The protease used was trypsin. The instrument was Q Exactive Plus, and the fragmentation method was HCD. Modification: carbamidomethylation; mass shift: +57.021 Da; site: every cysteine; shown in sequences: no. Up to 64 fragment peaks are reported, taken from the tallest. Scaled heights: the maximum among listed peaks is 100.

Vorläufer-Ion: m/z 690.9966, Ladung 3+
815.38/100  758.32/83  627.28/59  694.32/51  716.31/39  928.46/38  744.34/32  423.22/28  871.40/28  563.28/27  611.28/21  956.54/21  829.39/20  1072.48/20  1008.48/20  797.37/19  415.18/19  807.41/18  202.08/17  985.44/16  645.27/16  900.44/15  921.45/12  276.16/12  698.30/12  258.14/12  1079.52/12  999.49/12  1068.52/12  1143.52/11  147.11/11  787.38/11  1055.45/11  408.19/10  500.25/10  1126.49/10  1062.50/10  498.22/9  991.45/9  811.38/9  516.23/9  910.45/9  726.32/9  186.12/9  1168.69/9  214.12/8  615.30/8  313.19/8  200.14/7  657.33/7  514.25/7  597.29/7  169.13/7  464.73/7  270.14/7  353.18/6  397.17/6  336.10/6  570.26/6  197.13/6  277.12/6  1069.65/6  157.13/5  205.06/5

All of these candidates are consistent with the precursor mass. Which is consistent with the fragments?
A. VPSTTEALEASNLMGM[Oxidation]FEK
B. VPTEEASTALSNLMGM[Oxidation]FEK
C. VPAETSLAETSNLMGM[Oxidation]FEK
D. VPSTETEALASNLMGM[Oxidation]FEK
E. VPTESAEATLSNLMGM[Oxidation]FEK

VPSTETEALASNLMGM[Oxidation]FEK (D). Match counts for b and y ions: 14 for A, 12 for B, 12 for C, 17 for D and 12 for E.

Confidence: high
Could also be: VPSTETEALASNLM[Oxidation]GMFEK, very low
Fragment annotation for the first candidate: 147.11 y1 | 169.13 a2 | 197.13 b2 | 202.08 int(SN) | 205.06 int(GM[Oxidation]) | 258.14 y2-18 | 276.16 y2 | 277.12 y4-17^2 | 336.10 int(MGM[Oxidation]) | 415.18 int(PSTE) | 423.22 y3 | 514.25 b5 | 516.23 int(PSTET) | 563.28 y5-64 | 570.26 y4 | 597.29 b6-18 | 615.30 b6 | 627.28 y5 | 645.27 int(PSTETE) | 694.32 y6-64 | 726.32 b7-18 | 744.34 b7 | 758.32 y6 | 787.38 a8 | 797.37 b8-18 | 807.41 y7-64 | 815.38 b8 | 871.40 y7 | 910.45 b9-18 | 921.45 y8-64 | 928.46 b9 | 985.44 y8 | 999.49 b10 | 1008.48 y9-64 | 1055.45 y9-17 | 1068.52 b11-18 | 1072.48 y9 | 1079.52 y10-64 | 1126.49 y10-17 | 1143.52 y10